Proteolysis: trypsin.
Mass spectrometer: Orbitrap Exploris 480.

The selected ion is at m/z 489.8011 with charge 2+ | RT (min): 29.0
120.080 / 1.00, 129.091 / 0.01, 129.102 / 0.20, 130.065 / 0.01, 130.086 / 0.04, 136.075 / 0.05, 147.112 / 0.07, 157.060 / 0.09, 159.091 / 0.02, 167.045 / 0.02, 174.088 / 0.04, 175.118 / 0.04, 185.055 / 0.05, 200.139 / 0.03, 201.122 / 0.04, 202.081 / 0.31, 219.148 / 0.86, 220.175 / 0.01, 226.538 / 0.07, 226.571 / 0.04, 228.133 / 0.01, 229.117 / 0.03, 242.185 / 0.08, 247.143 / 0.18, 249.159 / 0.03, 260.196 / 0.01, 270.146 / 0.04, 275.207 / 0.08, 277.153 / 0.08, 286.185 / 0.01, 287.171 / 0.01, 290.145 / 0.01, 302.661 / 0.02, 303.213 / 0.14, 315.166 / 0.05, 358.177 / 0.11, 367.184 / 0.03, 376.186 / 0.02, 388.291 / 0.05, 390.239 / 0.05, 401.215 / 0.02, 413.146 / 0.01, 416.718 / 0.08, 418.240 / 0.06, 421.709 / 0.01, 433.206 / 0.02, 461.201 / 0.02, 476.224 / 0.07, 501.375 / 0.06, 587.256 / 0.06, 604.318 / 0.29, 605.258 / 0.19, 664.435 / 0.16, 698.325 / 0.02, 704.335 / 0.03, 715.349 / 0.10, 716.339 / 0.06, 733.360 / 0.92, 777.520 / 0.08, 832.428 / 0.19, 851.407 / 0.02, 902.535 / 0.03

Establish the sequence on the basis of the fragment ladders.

Neutral precursor mass: 977.588 Da, from m/z 489.8011 at charge 2+.

y series, read from the C-terminus, beginning at water plus a proton (19.018):
y1 147.112: +128.094 = K
y2 275.207: +128.095 = K
y3 388.291: +113.084 = L/I
y4 501.375: +113.084 = L/I
y5 664.435: +163.060 = Y
y6 777.520: +113.085 = L/I
Going from the last y ion to the whole peptide (MH+): 201.07 = possibly N + S (order not shown)

b series, read from the N-terminus, starting from a proton (1.007):
b2 202.081: +201.074 = possibly N + S (order not shown)
b3 315.166: +113.085 = L/I

From these steps alone: [201.074 Da]LYLLKK. Leu and Ile weigh the same, so both are written L.

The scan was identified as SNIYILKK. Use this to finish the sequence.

SN accounts for the 201.074 gap (calc. 201.075).
Its calculated mass is 977.591 Da, and the precursor gives 977.588.

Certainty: 99%
Matched peaks: 129.102 (y1-H2O), 130.086 (y1-NH3), 136.075 (Y immonium), 147.112 (y1), 174.088 (a2), 185.055 (b2-NH3), 202.081 (b2), 275.207 (y2), 287.171 (a3), 315.166 (b3), 388.291 (y3), 461.201 (b4-NH3), 501.375 (y4), 664.435 (y5), 777.520 (y6)